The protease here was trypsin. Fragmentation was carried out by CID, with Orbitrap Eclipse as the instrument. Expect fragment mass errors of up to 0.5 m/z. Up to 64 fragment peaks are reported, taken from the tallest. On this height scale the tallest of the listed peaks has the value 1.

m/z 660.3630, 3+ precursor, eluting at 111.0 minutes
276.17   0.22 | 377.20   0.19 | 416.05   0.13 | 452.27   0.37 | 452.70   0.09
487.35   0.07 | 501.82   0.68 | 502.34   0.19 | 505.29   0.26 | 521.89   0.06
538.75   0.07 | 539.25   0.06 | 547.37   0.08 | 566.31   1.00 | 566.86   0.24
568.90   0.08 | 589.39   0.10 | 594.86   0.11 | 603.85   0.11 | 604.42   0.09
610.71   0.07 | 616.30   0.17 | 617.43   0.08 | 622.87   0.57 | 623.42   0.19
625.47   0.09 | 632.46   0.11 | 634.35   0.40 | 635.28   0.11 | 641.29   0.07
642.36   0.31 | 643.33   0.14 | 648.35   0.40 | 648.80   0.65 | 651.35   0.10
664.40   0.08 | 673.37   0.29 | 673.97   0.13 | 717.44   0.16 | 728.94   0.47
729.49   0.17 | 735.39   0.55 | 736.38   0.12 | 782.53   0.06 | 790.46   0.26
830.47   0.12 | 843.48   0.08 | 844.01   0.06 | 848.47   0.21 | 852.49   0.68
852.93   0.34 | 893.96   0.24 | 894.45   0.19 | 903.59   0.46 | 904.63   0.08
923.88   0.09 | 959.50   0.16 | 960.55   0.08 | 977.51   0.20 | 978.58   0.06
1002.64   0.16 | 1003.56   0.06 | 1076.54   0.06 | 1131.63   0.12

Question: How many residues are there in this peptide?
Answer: Peptide length = 14 residues.

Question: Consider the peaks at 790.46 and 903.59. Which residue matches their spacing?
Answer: The separation is 113.13, consistent with leucine or isoleucine (L/I) at residue mass 113.08.

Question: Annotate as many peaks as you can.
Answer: y2 at 276.17, y3 at 377.20, b5(2+) at 452.27, y4-18 at 487.35, b6(2+) at 501.82, y4 at 505.29, y9(2+) at 538.75, b7(2+) at 566.31, y5-18 at 616.30, y5-18 iso1 at 617.43, b8(2+) at 622.87, y5 at 634.35, y5 iso1 at 635.28, b9-18(2+) at 664.40, b9(2+) at 673.37, b10-18(2+) at 728.94, y6 at 735.39, y6 iso1 at 736.38, b4 at 790.46, y7-18 at 830.47, b12-18(2+) at 843.48, y7 at 848.47, b12(2+) at 852.49, b13-18(2+) at 893.96, b5 at 903.59, b5 iso1 at 904.63, y8-18 at 959.50, y8-18 iso1 at 960.55, y8 at 977.51, y8 iso1 at 978.58, b6 at 1002.64, b6 iso1 at 1003.56, y9 at 1076.54, b7 at 1131.63

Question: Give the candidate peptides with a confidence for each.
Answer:
1. [TMTpro]-WADLLVELTEQTTR	0.99

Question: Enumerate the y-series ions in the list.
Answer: y2, y3, y4, y5, y6, y7, y8 and y9.